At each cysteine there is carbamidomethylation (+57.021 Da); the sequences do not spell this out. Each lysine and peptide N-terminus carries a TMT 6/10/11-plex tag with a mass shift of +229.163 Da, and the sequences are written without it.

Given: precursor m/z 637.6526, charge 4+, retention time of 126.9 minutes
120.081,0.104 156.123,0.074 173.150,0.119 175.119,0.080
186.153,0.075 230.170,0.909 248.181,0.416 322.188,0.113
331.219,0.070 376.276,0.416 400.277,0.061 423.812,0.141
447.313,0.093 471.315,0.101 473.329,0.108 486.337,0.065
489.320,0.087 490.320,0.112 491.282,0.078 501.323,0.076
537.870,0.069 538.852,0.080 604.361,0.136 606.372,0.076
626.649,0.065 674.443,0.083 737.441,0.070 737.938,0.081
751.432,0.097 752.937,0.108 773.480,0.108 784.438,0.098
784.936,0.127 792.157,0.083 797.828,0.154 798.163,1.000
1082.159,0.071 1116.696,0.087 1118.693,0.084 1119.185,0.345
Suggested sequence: TGLIKGSGTAEVELKK (prob. 90%)
Chemical formula: C103[13C]16H207N23[15N]4O32; Calculated mass: 2546.5819 Da; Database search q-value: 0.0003; Source protein: Pyruvate kinase PKM (PKM, P14618); Protein's organism: Homo sapiens; Neutral mass: 2546.581 Da; Residues whose order the peaks leave open: G2-L3, I4-K5, G6-E11, V12-E13, L14-K15
Peaks accounted for:
120.081,0.104[?] 156.123,0.074[?] 173.150,0.119[?] 175.119,0.080[?]
186.153,0.075[?] 230.170,0.909[intact tag] 248.181,0.416[?] 322.188,0.113[?]
331.219,0.070[b1] 376.276,0.416[y1] 400.277,0.061[?] 423.812,0.141[y3++]
447.313,0.093[?] 471.315,0.101[?] 473.329,0.108[a3] 486.337,0.065[b5++]
489.320,0.087[?] 490.320,0.112[?] 491.282,0.078[?] 501.323,0.076[b3]
537.870,0.069[y5++] 538.852,0.080[?] 604.361,0.136[?] 606.372,0.076[?]
626.649,0.065[?] 674.443,0.083[?] 737.441,0.070[b11++] 737.938,0.081[b11++ isotope]
751.432,0.097[?] 752.937,0.108[?] 773.480,0.108[?] 784.438,0.098[?]
784.936,0.127[?] 792.157,0.083[?] 797.828,0.154[?] 798.163,1.000[?]
1082.159,0.071[?] 1116.696,0.087[?] 1118.693,0.084[?] 1119.185,0.345[?]

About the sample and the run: The sample is from Homo sapiens. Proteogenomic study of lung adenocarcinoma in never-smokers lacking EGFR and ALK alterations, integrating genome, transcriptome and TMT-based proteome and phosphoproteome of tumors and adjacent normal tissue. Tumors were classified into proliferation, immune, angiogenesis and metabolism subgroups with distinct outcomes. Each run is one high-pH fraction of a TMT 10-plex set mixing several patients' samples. Sample details: material: lung tissue; clinical group: never-smoker lung adenocarcinoma without EGFR or ALK alteration; extract: tryptic peptides, high-pH reversed-phase fraction, global proteome; fraction: 21. Protease for the digest: trypsin. MS/MS on Q Exactive, fragmentation by HCD.